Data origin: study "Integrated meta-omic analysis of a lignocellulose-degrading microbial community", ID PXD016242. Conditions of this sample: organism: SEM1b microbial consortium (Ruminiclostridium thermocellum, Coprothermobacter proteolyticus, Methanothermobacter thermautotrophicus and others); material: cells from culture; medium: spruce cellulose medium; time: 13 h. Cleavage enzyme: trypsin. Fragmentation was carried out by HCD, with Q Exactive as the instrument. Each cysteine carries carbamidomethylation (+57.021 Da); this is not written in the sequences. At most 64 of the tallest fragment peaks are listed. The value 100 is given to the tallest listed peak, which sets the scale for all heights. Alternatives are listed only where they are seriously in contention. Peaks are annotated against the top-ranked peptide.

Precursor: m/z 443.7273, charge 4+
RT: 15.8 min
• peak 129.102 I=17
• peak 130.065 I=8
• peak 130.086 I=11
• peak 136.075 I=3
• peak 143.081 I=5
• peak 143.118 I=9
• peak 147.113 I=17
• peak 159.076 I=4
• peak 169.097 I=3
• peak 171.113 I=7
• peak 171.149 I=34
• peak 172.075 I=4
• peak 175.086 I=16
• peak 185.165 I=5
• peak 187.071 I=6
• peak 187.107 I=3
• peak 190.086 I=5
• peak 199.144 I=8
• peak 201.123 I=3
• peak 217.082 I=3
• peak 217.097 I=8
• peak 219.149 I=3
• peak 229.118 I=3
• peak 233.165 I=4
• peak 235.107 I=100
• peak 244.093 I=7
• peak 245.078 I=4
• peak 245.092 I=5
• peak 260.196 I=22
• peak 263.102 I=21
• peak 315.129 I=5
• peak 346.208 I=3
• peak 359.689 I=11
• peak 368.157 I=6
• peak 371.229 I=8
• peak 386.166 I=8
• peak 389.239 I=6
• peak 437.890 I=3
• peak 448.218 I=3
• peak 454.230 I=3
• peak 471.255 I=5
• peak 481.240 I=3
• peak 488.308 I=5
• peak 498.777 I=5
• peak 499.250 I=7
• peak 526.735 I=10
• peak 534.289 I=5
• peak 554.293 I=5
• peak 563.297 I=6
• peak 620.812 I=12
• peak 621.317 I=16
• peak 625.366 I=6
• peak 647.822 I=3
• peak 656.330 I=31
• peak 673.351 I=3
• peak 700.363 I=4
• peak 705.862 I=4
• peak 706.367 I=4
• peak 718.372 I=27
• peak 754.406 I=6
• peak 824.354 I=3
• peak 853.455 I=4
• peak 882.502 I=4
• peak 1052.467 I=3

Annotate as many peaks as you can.
147.113 [y1 +K], 260.196 [y2 +I], 389.239 [y3 +E], 488.308 [y4 +V], 625.366 [y5 +H], 754.406 [y6 +E], 882.502 [y7 +K], 498.777 [y8(2+) +N], 563.297 [y9(2+) +E], 620.812 [y10(2+) +D], 656.330 [y11(2+) +A], 437.890 [y11(3+)], 705.862 [y12(2+) +V], 263.102 [b2 +DF], 129.102 [y1-18], 130.086 [y1-17], 371.229 [y3-18], 554.293 [y9-18(2+)], 647.822 [y11-17(2+)], 245.092 [b2-18], 235.107 [a2], 143.118 [int(VA-28)], 159.076 [int(AD-28)], 171.113 [int(VA)], 171.149 [int(VV-28)], 187.071 [int(AD)], 199.144 [int(VV)], 201.123 [int(VE-28)], 217.082 [int(DE-28)], 229.118 [int(VE)], 244.093 [int(EN)], 245.078 [int(DE)], 621.317 [y10(2+)+i], 706.367 [y12(2+)+i]

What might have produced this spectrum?
DFVVADENKEHVEIK (high, 99%)

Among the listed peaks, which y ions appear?
y1, y2, y3, y4, y5, y6, y7, y8, y9, y10, y11 and y12.

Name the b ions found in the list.
b2.

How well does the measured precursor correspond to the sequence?
Compared with the calculated m/z (443.7270), the error amounts to +0.7 ppm.

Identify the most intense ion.
The peak at m/z 235.107 is a2: the first 2 residues (DF), charge 1+, minus CO.